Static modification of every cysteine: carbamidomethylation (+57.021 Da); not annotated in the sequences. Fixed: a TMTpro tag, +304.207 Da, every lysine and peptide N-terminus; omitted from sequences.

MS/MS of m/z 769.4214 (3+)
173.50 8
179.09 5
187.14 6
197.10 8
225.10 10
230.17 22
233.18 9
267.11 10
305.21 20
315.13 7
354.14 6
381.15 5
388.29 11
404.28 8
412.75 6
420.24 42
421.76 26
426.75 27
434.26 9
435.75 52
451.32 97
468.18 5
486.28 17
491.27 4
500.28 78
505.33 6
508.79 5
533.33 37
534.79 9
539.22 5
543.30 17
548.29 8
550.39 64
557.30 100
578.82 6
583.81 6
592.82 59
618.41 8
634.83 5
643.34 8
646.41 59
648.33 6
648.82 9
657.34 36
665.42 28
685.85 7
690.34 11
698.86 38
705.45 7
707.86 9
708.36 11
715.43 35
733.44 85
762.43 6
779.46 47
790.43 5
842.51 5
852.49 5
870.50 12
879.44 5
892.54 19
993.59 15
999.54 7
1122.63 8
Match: DLLSHENAETLNDVK
Estimated probability: 99%
Mods: only the fixed ones | Molecular formula: C87[13C]14H166N22[15N]4O34 | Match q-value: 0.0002 | Protein: Calcium uniporter protein (Mcu, A6K3V1) | Taxon: Rattus norvegicus | Measured neutral mass: 2305.242 Da
Fragment annotation: 197.10: internal-SH-CO | 225.10: internal-SH | 267.11: internal-HE | 305.21: cleaved tag | 315.13: internal-ENA | 354.14: internal-SHE | 381.15: internal-HEN | 420.24: b1 | 426.75: b5-H2O(2+) | 435.75: b5(2+) | 451.32: y1 | 468.18: internal-SHEN | 491.27: b6-H2O(2+) | 500.28: b6(2+) | 505.33: a2 | 533.33: b2 | 548.29: b7-H2O(2+) | 550.39: y2 | 557.30: b7(2+) | 583.81: b8-H2O(2+) | 592.82: b8(2+) | 618.41: a3 | 646.41: b3 | 648.33: b9-H2O(2+) | 648.82: b9-NH3(2+) | 657.34: b9(2+) | 665.42: y3 | 698.86: b10-H2O(2+) | 705.45: a4 | 707.86: b10(2+) | 708.36: b10(2+) iso1 | 715.43: b4-H2O | 733.44: b4 | 762.43: y4-NH3 | 779.46: y4 | 842.51: a5 | 852.49: b5-H2O | 870.50: b5 | 892.54: y5 | 993.59: y6 | 999.54: b6 | 1122.63: y7

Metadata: organism=Rattus norvegicus. Recorded for this sample: material: whole brain. Digestion: trypsin. MS instrument: Orbitrap Fusion | fragmentation: HCD.